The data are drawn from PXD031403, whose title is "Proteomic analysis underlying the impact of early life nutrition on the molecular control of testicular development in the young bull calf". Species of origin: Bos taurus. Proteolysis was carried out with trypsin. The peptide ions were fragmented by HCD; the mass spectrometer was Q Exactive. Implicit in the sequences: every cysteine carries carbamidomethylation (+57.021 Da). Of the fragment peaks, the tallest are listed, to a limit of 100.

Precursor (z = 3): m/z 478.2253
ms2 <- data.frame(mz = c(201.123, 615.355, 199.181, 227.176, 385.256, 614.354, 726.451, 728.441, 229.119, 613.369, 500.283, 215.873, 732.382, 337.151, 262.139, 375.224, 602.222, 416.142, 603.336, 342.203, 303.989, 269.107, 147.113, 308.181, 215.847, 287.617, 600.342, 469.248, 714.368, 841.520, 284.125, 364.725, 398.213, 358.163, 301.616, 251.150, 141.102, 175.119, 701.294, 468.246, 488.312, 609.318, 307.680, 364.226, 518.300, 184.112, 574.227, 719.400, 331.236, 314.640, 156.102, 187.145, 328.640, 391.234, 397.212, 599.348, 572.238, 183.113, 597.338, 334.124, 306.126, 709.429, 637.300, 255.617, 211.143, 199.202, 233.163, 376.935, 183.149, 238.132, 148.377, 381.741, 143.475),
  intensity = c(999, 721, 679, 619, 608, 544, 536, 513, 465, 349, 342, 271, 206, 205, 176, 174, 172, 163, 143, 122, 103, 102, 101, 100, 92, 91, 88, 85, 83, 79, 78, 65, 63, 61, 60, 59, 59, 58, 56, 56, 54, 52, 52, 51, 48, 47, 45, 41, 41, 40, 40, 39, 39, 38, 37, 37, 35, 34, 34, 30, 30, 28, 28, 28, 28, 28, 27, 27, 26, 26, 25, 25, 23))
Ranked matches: {"MHM[Oxidation]WVEDILDK": "probable"}
Modifications: oxidation on M3
Elemental formula: C63H97N15O19S2
Share of listed intensity explained: 14%
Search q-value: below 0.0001
From protein: Prenylcysteine oxidase 1 (PCYOX1, F1N2K1)
Taxon: Bos taurus
Neutral mass: 1431.654 Da
Residues whose order the peaks leave open: M1-H2
Ion assignments: y1 at 147.11, y2 at 262.14, b2 at 269.11, b4^2+ at 301.62, y3 at 375.22, b3 at 416.14, y4 at 488.31, a4 at 574.23, b4 at 602.22, y5 at 603.34, b5 at 701.29, y6-18 at 714.37, y6 at 732.38